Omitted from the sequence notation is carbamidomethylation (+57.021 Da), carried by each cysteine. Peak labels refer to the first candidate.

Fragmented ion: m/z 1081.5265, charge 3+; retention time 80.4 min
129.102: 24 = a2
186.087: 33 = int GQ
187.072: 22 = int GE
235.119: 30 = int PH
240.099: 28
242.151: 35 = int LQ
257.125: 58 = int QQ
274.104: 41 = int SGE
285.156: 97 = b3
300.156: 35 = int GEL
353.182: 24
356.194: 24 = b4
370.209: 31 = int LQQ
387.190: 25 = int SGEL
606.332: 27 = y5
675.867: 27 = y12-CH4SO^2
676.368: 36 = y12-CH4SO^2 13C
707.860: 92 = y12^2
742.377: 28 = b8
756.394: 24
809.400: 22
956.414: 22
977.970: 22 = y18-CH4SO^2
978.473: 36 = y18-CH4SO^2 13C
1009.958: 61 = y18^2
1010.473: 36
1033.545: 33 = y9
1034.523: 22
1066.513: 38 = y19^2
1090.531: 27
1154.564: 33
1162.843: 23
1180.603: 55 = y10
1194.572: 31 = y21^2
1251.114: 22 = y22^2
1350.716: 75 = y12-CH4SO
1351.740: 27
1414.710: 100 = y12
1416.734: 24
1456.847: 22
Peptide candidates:
  VGQASGELLQQIGESDTDPHFQDALM(ox)QLAK, 0.90
Modified residues: oxidation on M26; Calculated monoisotopic mass: 3241.5561 Da; Intensity explained: 77%; From protein: Talin-1 (TLN1, Q9Y490); Protein's organism: Homo sapiens; Neutral mass: 3241.558 Da; Order taken from the database: V1-Q3, S5-L8, G13-D18, P19-H20, Q22-L25, M26-K30

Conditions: The sample derives from Homo sapiens. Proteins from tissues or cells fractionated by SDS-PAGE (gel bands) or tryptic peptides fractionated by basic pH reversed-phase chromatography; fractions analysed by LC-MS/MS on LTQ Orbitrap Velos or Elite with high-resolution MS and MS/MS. Conditions of this sample: clinical group: histologically normal; time: adult; material: platelets; extract: SDS-PAGE gel protein fractionation; method: gel fractionation, LTQ Orbitrap Elite; fraction: 02. The method of fragmentation was HCD.